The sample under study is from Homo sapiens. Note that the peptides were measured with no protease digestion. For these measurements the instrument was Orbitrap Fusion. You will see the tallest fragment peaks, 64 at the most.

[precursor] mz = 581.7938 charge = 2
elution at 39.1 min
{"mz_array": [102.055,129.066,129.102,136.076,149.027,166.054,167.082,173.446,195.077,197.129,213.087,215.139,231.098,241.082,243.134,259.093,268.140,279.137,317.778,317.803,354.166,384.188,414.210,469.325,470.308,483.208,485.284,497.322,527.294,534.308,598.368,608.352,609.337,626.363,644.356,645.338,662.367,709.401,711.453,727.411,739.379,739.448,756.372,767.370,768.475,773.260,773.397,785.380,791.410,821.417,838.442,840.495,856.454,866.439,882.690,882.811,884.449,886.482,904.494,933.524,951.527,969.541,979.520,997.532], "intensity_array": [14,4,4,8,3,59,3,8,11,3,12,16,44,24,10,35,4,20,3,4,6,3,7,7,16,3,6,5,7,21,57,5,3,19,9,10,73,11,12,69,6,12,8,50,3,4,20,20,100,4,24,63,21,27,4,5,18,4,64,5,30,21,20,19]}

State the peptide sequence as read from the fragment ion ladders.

Precursor m/z 581.7938 at 2+ works out to 1161.573 Da neutral mass.

y series, reading in from the C-terminus, initial value water plus a proton (19.018):
y1 166.054: +147.036 = M(+15.99)
y2 279.137: +113.083 = L/I
y4 534.308: +255.171 = maybe R + V; order not shown
y5 662.367: +128.059 = Q
y6 791.410: +129.043 = E
y7 904.494: +113.084 = L/I
MH+ exceeds the last y ion by 258.09, corresponding to maybe E + E

Reading from the N-terminal end, the b series starts at a proton (1.007):
b2 259.093: +258.086 = maybe E + E
b? 785.380: +526.287 = an unassigned stretch
b? 884.449: +99.069 = V
b? 997.532: +113.083 = L/I
Last b -> MH+ - H2O (whole peptide): 147.04 = M(+15.99)

Across the two ladders, b 785.380 to the complement of y 534.308: 156.10 = R

Sequence with mass gaps: <gap 258.086>LEQRVLM(ox). Mass does not tell L from I, so L stands for either.

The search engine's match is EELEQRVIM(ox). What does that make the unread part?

- EE: calculated 258.085, observed 258.086
Calculated mass 1161.570 Da; observed 1161.573 Da.

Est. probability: 99%
Peak annotations:
m/z 791.410: y6
m/z 662.367: y5
m/z 727.411: y6-CH4SO
m/z 904.494: y7
m/z 840.495: y7-CH4SO
m/z 166.054: y1
m/z 598.368: y5-CH4SO
m/z 767.370: b6-H2O
m/z 231.098: a2
m/z 259.093: b2
m/z 866.439: b7-H2O
m/z 241.082: b2-H2O
m/z 856.454: a7
m/z 534.308: y4
m/z 969.541: a8
m/z 279.137: y2
m/z 785.380: b6
m/z 979.520: b8-H2O
m/z 773.397: y6-H2O
m/z 997.532: b8
m/z 884.449: b7
m/z 215.139: y2-CH4SO
m/z 470.308: y4-CH4SO
m/z 102.055: a1
m/z 243.134: internal EL
m/z 645.338: y5-NH3
m/z 414.210: internal EQR
m/z 527.294: internal LEQR
m/z 354.166: b3-H2O
m/z 497.322: internal QRVI
m/z 886.482: y7-H2O
m/z 384.188: b6-H2O^2+
m/z 483.208: b4-H2O